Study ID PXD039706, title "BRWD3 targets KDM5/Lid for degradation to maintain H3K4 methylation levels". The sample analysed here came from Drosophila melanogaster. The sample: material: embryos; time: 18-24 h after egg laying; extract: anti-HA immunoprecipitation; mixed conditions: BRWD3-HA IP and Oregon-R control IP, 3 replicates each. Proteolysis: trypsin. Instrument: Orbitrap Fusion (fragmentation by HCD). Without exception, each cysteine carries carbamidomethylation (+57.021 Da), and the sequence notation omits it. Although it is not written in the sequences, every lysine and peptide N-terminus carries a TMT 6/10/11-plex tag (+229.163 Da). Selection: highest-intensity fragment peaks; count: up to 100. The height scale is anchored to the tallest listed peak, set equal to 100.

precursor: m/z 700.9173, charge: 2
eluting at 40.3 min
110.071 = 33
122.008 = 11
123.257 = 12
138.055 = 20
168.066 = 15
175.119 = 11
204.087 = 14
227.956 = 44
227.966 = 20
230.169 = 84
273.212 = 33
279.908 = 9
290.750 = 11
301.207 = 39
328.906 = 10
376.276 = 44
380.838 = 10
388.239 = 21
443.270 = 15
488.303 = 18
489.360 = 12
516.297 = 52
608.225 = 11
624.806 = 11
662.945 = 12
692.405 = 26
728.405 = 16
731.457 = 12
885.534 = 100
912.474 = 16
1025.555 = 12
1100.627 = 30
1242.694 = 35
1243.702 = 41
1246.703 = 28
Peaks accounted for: y1 (376.276), y2 (489.360), y4 (731.457), y6 (885.534), y6^2 (443.270), y8 (1100.627), b1 (301.207), b2 (388.239), b3 (516.297), b7 (912.474), b8 (1025.555), a1 (273.212), a3 (488.303), precursor-17^2 (692.405), cleaved tag (230.169)
Possible identities: {"ASQPGQNLK": "99%"}
Molecular formula: C55[13C]8H107N15[15N]2O18; Calculated monoisotopic mass: 1399.8189 Da; Mass error: +0.8 ppm; Bonds covered: 6 of 8; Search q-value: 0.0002; Protein match: V-type proton ATPase subunit a (Vha100-1, Q9XZ10); Protein's organism: Drosophila melanogaster; Order not shown by the fragments: P4-G5, Q6-N7